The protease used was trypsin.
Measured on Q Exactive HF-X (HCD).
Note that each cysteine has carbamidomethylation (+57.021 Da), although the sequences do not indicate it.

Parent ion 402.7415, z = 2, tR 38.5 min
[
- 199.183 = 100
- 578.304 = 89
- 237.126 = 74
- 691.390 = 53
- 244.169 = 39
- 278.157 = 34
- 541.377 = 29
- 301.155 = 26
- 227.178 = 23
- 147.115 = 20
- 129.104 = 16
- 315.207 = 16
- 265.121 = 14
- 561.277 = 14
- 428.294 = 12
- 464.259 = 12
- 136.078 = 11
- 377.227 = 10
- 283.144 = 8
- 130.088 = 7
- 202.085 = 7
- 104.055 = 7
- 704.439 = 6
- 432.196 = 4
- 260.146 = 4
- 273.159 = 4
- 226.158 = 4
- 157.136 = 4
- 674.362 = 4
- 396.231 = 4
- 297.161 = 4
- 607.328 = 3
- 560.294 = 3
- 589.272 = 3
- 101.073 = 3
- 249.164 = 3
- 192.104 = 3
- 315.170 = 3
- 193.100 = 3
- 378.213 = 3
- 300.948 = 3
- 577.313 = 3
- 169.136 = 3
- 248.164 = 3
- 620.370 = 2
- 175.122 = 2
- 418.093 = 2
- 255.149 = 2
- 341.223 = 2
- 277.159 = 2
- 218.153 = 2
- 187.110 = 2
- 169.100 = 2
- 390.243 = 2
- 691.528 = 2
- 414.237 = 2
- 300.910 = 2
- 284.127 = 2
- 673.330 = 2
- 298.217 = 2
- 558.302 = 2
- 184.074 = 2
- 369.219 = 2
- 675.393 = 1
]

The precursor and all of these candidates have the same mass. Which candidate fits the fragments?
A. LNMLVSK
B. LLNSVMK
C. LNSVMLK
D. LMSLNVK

LLNSVMK, labeled B.

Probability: 0.99
Assigned peaks: imm. M = 104.06, y1-H2O+ = 129.10, y1-NH3+ = 130.09, y1+ = 147.12, internal SV-H2O = 169.10, internal NS-H2O = 184.07, internal SV = 187.11, a2+ = 199.18, internal NS = 202.09, b2+ = 227.18, y2-H2O+ = 260.15, y2+ = 278.16, internal NSV-H2O = 283.14, internal LNS-H2O = 297.16, internal NSV = 301.16, internal LNS = 315.17, b3+ = 341.22, y3+ = 377.23, internal NSVM = 432.20, y4+ = 464.26, y5-H2O+ = 560.29, y5-NH3+ = 561.28, y5+ = 578.30, y6-NH3+ = 674.36, y6+ = 691.39
Probable co-eluting peptide: TYIIAPK, 2+, precursor 403.25. Ions: y2+ = 244.17, b2+ = 265.12, y3+ = 315.21, y4+ = 428.29, y5+ = 541.38, y6+ = 704.44